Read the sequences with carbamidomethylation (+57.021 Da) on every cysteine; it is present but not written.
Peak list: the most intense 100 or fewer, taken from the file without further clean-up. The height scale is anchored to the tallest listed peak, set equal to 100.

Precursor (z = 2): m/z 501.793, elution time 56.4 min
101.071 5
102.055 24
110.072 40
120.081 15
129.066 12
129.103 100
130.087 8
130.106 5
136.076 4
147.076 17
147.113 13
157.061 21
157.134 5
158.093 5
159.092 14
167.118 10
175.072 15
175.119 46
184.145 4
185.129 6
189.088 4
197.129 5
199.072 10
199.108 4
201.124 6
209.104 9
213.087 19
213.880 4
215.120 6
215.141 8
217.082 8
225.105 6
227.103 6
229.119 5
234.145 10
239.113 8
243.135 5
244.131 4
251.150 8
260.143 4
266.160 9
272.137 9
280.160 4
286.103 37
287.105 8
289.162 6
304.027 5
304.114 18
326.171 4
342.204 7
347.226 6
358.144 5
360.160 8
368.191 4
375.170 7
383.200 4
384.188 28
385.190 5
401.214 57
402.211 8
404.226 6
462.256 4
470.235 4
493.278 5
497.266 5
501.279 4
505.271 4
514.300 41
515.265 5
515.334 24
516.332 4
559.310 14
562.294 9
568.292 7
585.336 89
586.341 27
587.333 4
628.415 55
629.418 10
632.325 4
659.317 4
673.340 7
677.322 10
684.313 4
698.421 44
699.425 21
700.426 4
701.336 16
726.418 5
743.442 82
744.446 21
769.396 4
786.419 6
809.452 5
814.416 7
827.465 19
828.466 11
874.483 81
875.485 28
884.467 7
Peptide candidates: {"KMDILLNR": 0.99}
Modifications: none | Chemical formula: C43H79N13O12S | Intensity explained: 28% | Backbone bonds with an ion: 6 of 7 | Protein: Biopolymer transport protein (exbB, A0AAI8QGB3) | Protein positions: 127-134 | Neutral mass: 1001.571 Da
Assigned peaks: y(1)-NH3 = 158.093, y(1) = 175.119, b(2) = 260.143, y(2)-NH3 = 272.137, y(2) = 289.162, internal-DIL = 342.204, b(3)-NH3 = 358.144, internal-MDI = 360.160, b(3) = 375.170, p-NH3^2 = 493.278, y(4) = 515.334, y(5) = 628.415, y(5) iso1 = 629.418, y(6)-NH3 = 726.418, y(6) = 743.442, y(6) iso1 = 744.446, y(7) = 874.483, y(7) iso1 = 875.485

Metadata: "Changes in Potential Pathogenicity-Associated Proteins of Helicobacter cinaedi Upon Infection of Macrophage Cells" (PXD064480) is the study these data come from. organism=Helicobacter cinaedi CCUG 18818 = ATCC BAA-847. Conditions of this sample: strain: ATCC BAA-847. Digestion was done with trypsin. Which instrument? Q Exactive HF.